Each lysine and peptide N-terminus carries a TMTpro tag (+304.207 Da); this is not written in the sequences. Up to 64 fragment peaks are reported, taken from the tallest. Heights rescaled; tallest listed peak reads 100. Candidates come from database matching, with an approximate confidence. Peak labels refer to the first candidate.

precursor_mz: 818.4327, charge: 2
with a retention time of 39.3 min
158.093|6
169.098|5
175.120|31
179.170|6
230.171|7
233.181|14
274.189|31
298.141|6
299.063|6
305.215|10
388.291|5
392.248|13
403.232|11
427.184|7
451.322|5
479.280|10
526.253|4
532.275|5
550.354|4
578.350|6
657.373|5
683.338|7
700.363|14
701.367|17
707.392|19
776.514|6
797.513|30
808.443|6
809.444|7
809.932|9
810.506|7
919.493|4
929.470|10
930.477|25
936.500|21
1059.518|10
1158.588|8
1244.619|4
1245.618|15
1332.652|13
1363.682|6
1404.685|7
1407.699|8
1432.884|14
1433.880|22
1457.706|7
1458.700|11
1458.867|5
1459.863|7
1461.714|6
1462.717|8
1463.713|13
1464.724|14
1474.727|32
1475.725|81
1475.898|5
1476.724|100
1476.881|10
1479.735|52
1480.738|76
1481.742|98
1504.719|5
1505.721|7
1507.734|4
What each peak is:
175.120 y1
274.189 y2
403.232 y3
532.275 y4
700.363 y6
929.470 y8
1244.619 y11
392.248 b1
479.280 b2
578.350 b3
707.392 b4
808.443 b5
936.500 b6
158.093 y1-NH3
683.338 y6-NH3
550.354 a3
298.141 int. PAE
427.184 int. PAEE
526.253 int. PAEEV
305.215 whole tag
Peptide call: SSVETQPAEEVR
How sure: secure, 99%
Modifications: only the fixed ones
Formula: C62[13C]7H115N17[15N]2O26
Calculated monoisotopic mass: 1634.8436 Da
Precursor mass error: +4.4 ppm
Matched intensity: 22%
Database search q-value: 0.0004
Organism: Mus musculus
Measured neutral mass: 1634.851 Da

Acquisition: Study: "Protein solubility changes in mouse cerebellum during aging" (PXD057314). The sample under study is from Mus musculus. Sample conditions: run type: fraction series; material: cerebellum; fraction: 20. Proteins were proteolysed with trypsin. Data were collected with HCD fragmentation on Orbitrap Exploris 480.